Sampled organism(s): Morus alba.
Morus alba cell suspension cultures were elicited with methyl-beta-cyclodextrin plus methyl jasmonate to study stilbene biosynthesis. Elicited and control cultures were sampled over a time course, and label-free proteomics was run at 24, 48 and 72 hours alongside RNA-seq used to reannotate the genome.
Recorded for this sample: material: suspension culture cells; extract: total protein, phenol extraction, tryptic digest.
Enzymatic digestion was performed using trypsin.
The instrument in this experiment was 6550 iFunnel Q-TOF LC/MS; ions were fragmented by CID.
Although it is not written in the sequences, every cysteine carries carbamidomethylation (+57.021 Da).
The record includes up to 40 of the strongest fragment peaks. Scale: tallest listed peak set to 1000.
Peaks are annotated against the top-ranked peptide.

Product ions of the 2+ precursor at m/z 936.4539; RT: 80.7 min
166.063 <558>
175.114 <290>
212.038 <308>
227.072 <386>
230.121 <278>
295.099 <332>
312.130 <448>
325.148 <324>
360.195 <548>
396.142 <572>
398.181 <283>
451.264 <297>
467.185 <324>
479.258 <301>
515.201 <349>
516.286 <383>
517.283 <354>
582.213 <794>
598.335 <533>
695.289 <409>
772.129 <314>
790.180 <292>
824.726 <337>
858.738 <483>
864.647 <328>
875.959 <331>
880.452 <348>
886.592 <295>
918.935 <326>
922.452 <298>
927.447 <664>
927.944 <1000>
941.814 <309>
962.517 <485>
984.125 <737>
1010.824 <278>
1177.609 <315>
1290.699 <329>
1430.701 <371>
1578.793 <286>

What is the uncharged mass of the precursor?
Taking the proton mass 1.00728 off the m/z and then multiplying by 2 gives 1870.893 Da.

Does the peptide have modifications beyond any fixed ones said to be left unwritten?
The answer is yes: formylation on the N-terminus.

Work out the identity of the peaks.
y3 (360.195); y5 (516.286); y8 (962.517); y10 (1177.609); y11 (1290.699); b1 (166.063); b2 (295.099); b4 (467.185); b5 (582.213); b6 (695.289); parent-H2O^2 (927.447); parent-NH3^2 (927.944)

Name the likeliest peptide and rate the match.
[Formyl]-HETADINTFLWGVANR
Estimated confidence: 0.85